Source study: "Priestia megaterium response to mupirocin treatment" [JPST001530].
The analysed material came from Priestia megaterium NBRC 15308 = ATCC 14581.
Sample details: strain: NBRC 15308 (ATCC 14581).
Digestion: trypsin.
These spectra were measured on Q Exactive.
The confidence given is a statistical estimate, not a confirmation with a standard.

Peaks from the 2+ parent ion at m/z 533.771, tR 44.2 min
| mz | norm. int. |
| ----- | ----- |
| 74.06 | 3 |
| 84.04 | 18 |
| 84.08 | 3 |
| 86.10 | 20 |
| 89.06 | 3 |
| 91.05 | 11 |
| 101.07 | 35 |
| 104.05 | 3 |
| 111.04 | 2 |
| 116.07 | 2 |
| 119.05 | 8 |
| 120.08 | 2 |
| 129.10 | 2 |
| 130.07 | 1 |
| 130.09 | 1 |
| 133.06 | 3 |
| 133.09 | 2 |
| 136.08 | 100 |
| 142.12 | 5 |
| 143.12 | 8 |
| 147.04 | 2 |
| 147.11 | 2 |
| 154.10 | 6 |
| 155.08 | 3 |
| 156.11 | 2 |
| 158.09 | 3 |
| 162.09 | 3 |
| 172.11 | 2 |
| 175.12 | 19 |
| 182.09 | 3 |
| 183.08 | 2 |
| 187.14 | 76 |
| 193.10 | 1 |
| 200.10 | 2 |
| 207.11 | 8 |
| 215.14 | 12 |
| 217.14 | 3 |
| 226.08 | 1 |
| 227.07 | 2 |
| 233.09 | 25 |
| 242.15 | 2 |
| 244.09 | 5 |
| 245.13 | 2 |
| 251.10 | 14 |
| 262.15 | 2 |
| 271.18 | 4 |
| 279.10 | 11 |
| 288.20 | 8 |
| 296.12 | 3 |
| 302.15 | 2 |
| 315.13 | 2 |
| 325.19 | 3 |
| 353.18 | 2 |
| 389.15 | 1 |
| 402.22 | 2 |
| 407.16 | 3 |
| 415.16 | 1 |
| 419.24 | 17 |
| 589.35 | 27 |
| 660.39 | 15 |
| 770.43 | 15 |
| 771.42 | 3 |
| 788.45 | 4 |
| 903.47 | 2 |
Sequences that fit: {"YDQAGLMIR": "high, 99%"}
Modifications: none | Elemental formula: C46H75N13O14S | Theoretical neutral mass: 1065.5277 Da | Intensity explained: 59% | Bonds covered: 7 of 8 | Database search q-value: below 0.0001 | Measured neutral mass: 1065.527 Da | Order not shown by the fragments: G5-L6
Peaks accounted for: Imm-Q-NH3 (84.04); Imm-L/I (86.10); Imm-Q (101.07); Imm-M (104.05); Imm-Y (136.08); y1-NH3 (158.09); int QA-CO (172.11); y1 (175.12); int QA (200.10); int LM-CO (217.14); int AGL (242.15); int DQ (244.09); int LM (245.13); a2 (251.10); y2-NH3 (271.18); b2 (279.10); y2 (288.20); int GLM (302.15); int DQA (315.13); b3-H2O (389.15); y3-NH3 (402.22); b3 (407.16); y3 (419.24); y5 (589.35); y6 (660.39); y7-NH3 (771.42); y7 (788.45); y8 (903.47)